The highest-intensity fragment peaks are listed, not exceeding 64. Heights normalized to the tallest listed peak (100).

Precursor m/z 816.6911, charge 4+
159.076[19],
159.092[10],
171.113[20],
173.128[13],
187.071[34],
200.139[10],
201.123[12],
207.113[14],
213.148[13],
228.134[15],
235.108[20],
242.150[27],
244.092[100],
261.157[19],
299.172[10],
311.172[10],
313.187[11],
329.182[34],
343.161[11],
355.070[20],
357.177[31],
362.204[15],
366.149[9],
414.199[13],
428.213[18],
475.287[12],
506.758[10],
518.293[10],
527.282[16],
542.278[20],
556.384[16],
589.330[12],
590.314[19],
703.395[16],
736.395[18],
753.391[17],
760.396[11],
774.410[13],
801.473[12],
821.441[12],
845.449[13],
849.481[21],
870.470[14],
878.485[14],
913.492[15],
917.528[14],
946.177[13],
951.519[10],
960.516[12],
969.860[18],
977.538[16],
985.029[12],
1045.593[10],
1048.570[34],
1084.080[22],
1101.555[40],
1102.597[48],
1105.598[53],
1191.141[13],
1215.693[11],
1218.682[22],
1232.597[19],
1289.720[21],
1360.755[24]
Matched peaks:
y2+: 261.157
y4+: 518.293
y5+: 589.330
y6+: 736.395
y7+: 849.481
y8+: 977.538
y9+: 1048.570
y10+: 1105.598
y11+: 1218.682
y12+: 1289.720
y13+: 1360.755
y19++: 951.519
y22++: 1084.080
y24++: 1191.141
y26+++: 870.470
y28+++: 946.177
y29+++: 969.860
b2+: 187.071
b3+: 244.092
b4+: 357.177
b5+: 428.213
b6+: 527.282
y8-NH3+: 960.516
y16-NH3++: 821.441
a2+: 159.076
a4+: 329.182
GI internal: 171.113
AK internal: 200.139
VQ internal: 228.134
QL internal: 242.150
AVQ internal: 299.172
AQL internal: 313.187
VQD internal: 343.161
AVQD internal: 414.199
Putative peptide: DAGIAVQDITLAGHSVGANIAALGAQLFAKENK
Confidence: 99%
Alternative assignments: -
Modifications: none; Molecular formula: C143H235N41O46; Calculated monoisotopic mass: 3262.7310 Da; Precursor mass error: +1.3 ppm; Neutral mass: 3262.735 Da; Residues the ladder does not order: D1-A2, D8-I9, T10-L11, A12-H14, S15-I20, K30-E31, N32-K33

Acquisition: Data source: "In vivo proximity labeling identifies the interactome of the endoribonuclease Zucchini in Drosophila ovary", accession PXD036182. Derived from Drosophila melanogaster. Recorded for this sample: material: ovary; genotype: transgenic Zucchini-TurboID; treatment: bait: Zucchini-TurboID; extract: streptavidin-enriched biotinylated peptides. Proteins were proteolysed with trypsin. The instrument in this experiment was Orbitrap Eclipse; ions were fragmented by HCD.